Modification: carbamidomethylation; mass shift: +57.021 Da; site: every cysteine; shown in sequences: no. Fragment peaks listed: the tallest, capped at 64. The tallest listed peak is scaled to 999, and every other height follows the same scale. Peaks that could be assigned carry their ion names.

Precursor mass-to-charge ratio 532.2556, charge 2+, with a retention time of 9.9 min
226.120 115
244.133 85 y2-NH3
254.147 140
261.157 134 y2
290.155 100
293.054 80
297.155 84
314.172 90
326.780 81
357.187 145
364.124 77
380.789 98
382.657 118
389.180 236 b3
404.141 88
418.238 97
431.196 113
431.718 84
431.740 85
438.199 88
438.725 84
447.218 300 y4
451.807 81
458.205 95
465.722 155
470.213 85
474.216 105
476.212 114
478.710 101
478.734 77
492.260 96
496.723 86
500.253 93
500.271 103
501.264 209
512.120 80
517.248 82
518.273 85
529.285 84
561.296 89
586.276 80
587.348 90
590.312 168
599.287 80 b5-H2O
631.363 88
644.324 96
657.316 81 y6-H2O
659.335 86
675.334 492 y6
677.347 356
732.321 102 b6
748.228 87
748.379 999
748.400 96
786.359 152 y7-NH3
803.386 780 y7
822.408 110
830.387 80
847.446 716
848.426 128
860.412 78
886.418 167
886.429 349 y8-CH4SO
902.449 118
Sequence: IM(ox)QDLDANK
Chance of being right: 99%
Mass error: -4.6 ppm
Share of listed intensity explained: 28%
Backbone bonds with an ion: 5 of 8
Order taken from the database: I1-M2, D4-L5, N8-K9

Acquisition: Material from Bos taurus was analysed. Conditions of this sample: strain: Holstein (donor dams); material: pooled embryos; setting: developed in vivo; time: 8-12 cell stage. The enzyme used for digestion was trypsin. The data come from timsTOF Pro.